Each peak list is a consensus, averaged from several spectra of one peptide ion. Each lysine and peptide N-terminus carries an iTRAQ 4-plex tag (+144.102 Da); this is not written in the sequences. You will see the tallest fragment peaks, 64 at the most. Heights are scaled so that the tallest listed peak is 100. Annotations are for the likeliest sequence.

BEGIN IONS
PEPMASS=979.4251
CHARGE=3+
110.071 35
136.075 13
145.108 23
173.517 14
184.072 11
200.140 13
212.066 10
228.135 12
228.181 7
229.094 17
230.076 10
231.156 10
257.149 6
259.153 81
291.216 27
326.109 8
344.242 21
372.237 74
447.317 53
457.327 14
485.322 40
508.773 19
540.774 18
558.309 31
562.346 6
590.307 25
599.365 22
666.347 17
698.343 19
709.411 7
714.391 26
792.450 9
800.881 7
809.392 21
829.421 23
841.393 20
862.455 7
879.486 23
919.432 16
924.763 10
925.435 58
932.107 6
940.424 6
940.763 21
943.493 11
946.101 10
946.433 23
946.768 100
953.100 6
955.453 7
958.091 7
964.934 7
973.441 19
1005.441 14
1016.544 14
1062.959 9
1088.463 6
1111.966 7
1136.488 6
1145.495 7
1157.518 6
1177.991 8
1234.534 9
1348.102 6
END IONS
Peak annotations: y1 +K = 291.216; y2 +R = 447.317; y3 +D = 562.346; y4 +F = 709.411; y7 2+ +HSM[Oxidation] = 540.774; y8 2+ +V = 590.307; y10 2+ +TD = 698.343; y13 2+ +GND = 841.393; b1 +N = 259.153; b2 +I = 372.237; b3 +L = 485.322; b4 +N = 599.365; b5 +D = 714.391; b6 +D = 829.421; y5-CH4SO = 792.450; y6-CH4SO = 879.486; y7-CH4SO = 1016.544; y7-CH4SO 2+ = 508.773; y8-CH4SO 2+ = 558.309; y10-CH4SO 2+ = 666.347; y13-CH4SO 2+ = 809.392; y17-H3PO4 2+ = 1005.441; y18-H3PO4 2+ = 1062.959; b10-H3PO4 = 1157.518; a1 = 231.156; a2 = 344.242; a3 = 457.327; prec-H3PO4 3+ = 946.768; prec-CH4SO 3+ = 958.091; internal LN-CO = 200.140; internal LN = 228.135; internal ND = 230.076; imm(H) = 110.071; cleaved tag = 145.108
Leading candidate: NILNDDGS[Phospho]SDGNDTDVHSM[Oxidation]FDRK, probability 50% or NILNDDGSS[Phospho]DGNDTDVHSM[Oxidation]FDRK, probability 45%
The doubt is over which residue is modified.

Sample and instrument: The sample analysed here came from Plasmodium falciparum. Acquired with HCD fragmentation.